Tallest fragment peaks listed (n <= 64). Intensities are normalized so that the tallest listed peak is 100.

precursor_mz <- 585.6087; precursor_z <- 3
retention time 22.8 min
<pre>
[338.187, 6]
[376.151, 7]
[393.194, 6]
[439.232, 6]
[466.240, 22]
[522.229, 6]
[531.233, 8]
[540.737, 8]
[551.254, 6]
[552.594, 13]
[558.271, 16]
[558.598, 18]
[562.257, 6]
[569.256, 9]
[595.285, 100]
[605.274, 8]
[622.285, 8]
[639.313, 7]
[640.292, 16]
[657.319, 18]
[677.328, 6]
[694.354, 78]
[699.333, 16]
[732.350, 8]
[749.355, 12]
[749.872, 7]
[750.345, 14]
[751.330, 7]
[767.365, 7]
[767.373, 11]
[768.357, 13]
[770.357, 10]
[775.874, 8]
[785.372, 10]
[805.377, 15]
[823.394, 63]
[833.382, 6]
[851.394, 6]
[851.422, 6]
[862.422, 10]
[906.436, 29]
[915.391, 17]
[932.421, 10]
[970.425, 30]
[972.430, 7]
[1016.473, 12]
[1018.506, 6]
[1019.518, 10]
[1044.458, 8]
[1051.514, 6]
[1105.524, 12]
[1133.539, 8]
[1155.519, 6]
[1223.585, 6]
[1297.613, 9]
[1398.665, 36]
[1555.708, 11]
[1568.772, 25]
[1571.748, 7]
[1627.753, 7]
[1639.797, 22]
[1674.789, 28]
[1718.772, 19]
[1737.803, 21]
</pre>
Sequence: QAKEEAQM[Oxidation]EVEQYR
P(correct): 0.99
Theoretical neutral mass: 1753.7941 Da | Precursor error: +5.8 ppm | Intensity explained: 53% | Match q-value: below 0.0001 | Protein: V-type proton ATPase subunit G 2 (ATP6V1G2, O95670) | Protein positions: 35-48 | Protein's organism: Homo sapiens | Precursor neutral mass: 1753.804 Da | Residues whose order the peaks leave open: Q1-A2, K3-A6, Y13-R14
Explained peaks:
<pre>
[338.187, 6] = y2
[376.151, 7] = ?
[393.194, 6] = b7^2+
[439.232, 6] = b4-H2O
[466.240, 22] = y3
[522.229, 6] = b9-H2O^2+
[531.233, 8] = b9^2+
[540.737, 8] = y8-H2O^2+
[551.254, 6] = ?
[552.594, 13] = ?
[558.271, 16] = ?
[558.598, 18] = ?
[562.257, 6] = ?
[569.256, 9] = b5-NH3
[595.285, 100] = y4
[605.274, 8] = ?
[622.285, 8] = ?
[639.313, 7] = b6-H2O
[640.292, 16] = b6-NH3
[657.319, 18] = b6
[677.328, 6] = y5-NH3
[694.354, 78] = y5
[699.333, 16] = ?
[732.350, 8] = ?
[749.355, 12] = ?
[749.872, 7] = ?
[750.345, 14] = ?
[751.330, 7] = ?
[767.365, 7] = b7-H2O
[767.373, 11] = ?
[768.357, 13] = b7-NH3
[770.357, 10] = ?
[775.874, 8] = ?
[785.372, 10] = b7
[805.377, 15] = y6-H2O
[823.394, 63] = y6
[833.382, 6] = ?
[851.394, 6] = ?
[851.422, 6] = ?
[862.422, 10] = ?
[906.436, 29] = y7-CH4SO
[915.391, 17] = b8-NH3
[932.421, 10] = b8
[970.425, 30] = y7
[972.430, 7] = ?
[1016.473, 12] = ?
[1018.506, 6] = ?
[1019.518, 10] = ?
[1044.458, 8] = ?
[1051.514, 6] = ?
[1105.524, 12] = y9-CH4SO
[1133.539, 8] = ?
[1155.519, 6] = ?
[1223.585, 6] = ?
[1297.613, 9] = ?
[1398.665, 36] = ?
[1555.708, 11] = y12
[1568.772, 25] = ?
[1571.748, 7] = ?
[1627.753, 7] = ?
[1639.797, 22] = ?
[1674.789, 28] = ?
[1718.772, 19] = ?
[1737.803, 21] = ?
</pre>

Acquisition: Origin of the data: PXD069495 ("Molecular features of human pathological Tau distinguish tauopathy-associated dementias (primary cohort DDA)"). Organism: Homo sapiens. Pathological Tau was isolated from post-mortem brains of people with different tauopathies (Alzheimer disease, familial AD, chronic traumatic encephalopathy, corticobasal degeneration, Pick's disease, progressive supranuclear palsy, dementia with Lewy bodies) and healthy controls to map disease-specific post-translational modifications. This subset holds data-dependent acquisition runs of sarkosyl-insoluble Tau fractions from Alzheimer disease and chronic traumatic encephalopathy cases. Experimental condition: material: cerebral cortex; clinical group: Alzheimer disease; extract: sarkosyl-insoluble fraction. Peptides were generated by digestion with trypsin. Instrument used: timsTOF Pro.